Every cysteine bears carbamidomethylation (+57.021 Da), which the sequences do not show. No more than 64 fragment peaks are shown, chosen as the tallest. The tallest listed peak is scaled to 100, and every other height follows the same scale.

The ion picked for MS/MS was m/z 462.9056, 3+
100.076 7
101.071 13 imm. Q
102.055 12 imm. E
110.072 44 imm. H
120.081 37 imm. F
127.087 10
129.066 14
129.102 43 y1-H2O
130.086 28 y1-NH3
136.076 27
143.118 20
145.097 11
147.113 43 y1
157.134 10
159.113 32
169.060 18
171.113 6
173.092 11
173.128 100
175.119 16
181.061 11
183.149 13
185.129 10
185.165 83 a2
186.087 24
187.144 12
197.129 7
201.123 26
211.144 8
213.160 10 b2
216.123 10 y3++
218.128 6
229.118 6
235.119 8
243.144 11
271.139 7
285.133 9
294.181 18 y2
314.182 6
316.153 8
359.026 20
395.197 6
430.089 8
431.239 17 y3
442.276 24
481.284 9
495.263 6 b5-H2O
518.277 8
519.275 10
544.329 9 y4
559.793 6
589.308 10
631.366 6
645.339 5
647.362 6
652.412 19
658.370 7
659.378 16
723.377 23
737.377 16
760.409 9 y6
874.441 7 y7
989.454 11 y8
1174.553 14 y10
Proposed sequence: VIGQDNSEIHFK
Match confidence: confident
Chemical formula: C61H95N17O20
Calculated monoisotopic mass: 1385.6939 Da
Precursor mass error: +0.8 ppm
Share of listed intensity explained: 39%
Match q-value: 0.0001
Source protein: Small ubiquitin-related modifier 1 (sumo1, Q7SZR5)
Position in protein: 25-36
Observed mass: 1385.695 Da
Residues whose order the peaks leave open: V1-I2, G3-Q4, S7-E8

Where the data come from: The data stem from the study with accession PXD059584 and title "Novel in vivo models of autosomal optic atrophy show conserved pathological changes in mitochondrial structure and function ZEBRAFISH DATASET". The sample derives from Danio rerio. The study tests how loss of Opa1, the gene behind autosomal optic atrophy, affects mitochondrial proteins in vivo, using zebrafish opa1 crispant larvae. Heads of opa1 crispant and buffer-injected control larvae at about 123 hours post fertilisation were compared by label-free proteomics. Conditions of this sample: material: larval heads. Peptides were produced with trypsin as the protease. For these measurements the instrument was Q Exactive. The software merged each recognised isotope cluster into one peak at charge 1.